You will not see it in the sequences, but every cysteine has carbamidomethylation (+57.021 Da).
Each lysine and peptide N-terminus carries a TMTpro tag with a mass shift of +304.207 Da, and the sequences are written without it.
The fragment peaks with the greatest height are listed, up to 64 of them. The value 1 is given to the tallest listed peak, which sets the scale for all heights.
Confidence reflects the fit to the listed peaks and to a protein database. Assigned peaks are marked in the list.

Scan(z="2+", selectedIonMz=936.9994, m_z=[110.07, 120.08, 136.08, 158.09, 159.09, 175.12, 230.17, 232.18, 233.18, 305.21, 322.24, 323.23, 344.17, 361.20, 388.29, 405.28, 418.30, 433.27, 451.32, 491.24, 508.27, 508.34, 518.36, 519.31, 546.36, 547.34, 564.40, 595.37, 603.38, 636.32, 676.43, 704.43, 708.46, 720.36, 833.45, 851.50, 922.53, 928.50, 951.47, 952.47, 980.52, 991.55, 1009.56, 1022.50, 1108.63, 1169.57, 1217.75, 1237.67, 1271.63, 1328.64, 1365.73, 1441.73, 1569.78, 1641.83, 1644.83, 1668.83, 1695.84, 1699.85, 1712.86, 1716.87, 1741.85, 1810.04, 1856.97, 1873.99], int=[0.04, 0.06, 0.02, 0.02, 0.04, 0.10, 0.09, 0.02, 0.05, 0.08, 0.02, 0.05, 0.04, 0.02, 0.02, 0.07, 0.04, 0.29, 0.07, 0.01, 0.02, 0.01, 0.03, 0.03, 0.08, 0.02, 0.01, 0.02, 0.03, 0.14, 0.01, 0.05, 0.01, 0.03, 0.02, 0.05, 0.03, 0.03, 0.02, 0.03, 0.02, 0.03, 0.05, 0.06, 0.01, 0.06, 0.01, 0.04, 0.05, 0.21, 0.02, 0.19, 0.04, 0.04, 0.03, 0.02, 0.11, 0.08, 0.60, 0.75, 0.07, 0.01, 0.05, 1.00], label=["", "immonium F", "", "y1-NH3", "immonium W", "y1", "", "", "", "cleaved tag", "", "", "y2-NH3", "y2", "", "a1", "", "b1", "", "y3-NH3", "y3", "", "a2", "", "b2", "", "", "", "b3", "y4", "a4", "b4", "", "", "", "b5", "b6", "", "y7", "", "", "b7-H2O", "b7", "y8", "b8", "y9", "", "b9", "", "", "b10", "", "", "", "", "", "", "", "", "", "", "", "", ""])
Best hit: QIGTFASVEQFWR (confidence 99%)
Modifications: only the fixed ones | Formula: C81[13C]7H130N20[15N]2O23 | Explained intensity: 27% | Neutral mass: 1871.984 Da | Order not fixed by the main ion series: none

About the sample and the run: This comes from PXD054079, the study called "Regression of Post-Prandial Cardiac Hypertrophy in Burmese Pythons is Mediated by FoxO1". Organism: Python bivittatus. The study asks how post-prandial cardiac hypertrophy in Burmese pythons regresses during fasting after a meal. Python ventricular tissue from several feeding timepoints (2 pythons per timepoint, 2 preparations per ventricle) was profiled by TMT-based proteomics alongside transcriptomics, and FoxO1 function was tested in cultured cardiomyocytes treated with post-fed python plasma. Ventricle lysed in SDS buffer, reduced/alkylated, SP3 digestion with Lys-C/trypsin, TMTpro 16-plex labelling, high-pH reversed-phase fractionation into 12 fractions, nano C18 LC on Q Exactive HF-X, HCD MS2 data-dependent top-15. Sample details: material: heart ventricle tissue; mixed: pooled feeding timepoints (TMT multiplex). Peptides were generated by digestion with trypsin. Measured on Q Exactive HF-X. The peak lists were processed by MaxQuant, which moves fragments of known charge to their 1+ m/z.